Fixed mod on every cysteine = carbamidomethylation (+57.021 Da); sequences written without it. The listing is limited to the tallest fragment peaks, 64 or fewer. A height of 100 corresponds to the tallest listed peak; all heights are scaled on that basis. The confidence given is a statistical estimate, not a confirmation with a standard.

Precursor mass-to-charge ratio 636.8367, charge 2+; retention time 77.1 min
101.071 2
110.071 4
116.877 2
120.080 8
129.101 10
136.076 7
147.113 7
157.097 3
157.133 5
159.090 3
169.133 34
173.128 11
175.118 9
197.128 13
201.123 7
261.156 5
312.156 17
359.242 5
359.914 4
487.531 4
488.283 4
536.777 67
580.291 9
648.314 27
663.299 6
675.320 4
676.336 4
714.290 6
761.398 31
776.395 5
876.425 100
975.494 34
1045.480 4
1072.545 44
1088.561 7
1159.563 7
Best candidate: LSPVDLCELAR
Reliability: confident
Mods: only the fixed ones
Formula: C54H93N15O18S
Error: +3.5 ppm
Explained intensity: 79%
Cleavages seen: 9 of 10
Protein match: AMP deaminase (TGME49_234280, S8F041)
Position in protein: 740-750
Neutral mass: 1271.659 Da
Residues the ladder does not order: L9-A10
Peak assignments:
* 169.133 = int(PV-CO)
* 173.128 = a2
* 175.118 = y1
* 197.128 = int(PV)
* 201.123 = b2
* 312.156 = int(PVD)
* 359.242 = y3
* 488.283 = y4
* 536.777 = y9 2+
* 580.291 = y10 2+
* 648.314 = y5
* 761.398 = y6
* 876.425 = y7
* 975.494 = y8
* 1072.545 = y9

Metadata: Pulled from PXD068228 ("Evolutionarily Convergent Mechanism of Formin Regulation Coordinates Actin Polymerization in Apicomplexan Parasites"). organism=Toxoplasma gondii ME49. Experimental condition: strain: ME49; extract: in-gel tryptic digest. enzyme=trypsin. These spectra were measured on Orbitrap Eclipse.